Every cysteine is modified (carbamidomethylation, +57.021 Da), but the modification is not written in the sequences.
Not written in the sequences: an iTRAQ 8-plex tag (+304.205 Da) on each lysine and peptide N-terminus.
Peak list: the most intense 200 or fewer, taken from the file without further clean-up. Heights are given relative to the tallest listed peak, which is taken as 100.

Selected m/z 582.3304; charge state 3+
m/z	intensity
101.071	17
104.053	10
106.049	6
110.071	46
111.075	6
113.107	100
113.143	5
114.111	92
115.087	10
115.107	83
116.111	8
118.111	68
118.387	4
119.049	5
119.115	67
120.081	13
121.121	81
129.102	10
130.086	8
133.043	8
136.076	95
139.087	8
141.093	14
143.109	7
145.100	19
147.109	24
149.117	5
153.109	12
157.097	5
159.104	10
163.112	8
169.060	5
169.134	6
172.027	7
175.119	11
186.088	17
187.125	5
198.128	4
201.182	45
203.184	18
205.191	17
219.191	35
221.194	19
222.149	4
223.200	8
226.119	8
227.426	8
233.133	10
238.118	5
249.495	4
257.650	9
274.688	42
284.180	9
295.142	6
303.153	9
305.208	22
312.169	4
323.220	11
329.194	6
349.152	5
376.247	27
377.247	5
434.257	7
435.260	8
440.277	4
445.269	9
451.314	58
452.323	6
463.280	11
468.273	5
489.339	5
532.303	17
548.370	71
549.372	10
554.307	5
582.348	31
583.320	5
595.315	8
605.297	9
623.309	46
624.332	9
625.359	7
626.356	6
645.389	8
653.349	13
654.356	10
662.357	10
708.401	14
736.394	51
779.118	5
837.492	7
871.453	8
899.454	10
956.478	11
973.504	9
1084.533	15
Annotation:
101.071  imm. Q
113.107  reporter ion
114.111  reporter ion
115.107  reporter ion
116.111  reporter ion
118.111  reporter ion
119.115  reporter ion
121.121  reporter ion
133.043  imm. C(cam)
136.076  imm. Y
186.088  GQ internal
274.688  y2(2+)
349.152  YGQ internal
376.247  b1
377.247  b1 M+1
445.269  b2-H2O
451.314  y1
463.280  b2
548.370  y2
549.372  y2 M+1
595.315  a3
605.297  b3-H2O
623.309  b3
708.401  a4
736.394  b4
899.454  b5
956.478  b6
1084.533  b7
Ranking:
1. ASCLYGQLPK | 0.99
Molecular formula: C64[13C]14H129N19[15N]2O21S
Calculated mass: 1743.9803 Da
Precursor error: -6.3 ppm
Bond coverage: 9 of 9
Order taken from the database: none

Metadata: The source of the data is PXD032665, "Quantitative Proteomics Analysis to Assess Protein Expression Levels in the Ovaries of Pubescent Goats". Source species: Capra hircus. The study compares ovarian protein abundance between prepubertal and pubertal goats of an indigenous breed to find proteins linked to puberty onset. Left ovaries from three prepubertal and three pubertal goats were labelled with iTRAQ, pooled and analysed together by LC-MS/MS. Recorded for this sample: strain: Anhui white goat; material: ovary; itraq mix: prepubertal and pubertal ovaries. Protein digestion was performed with trypsin. For these measurements the instrument was Q Exactive HF.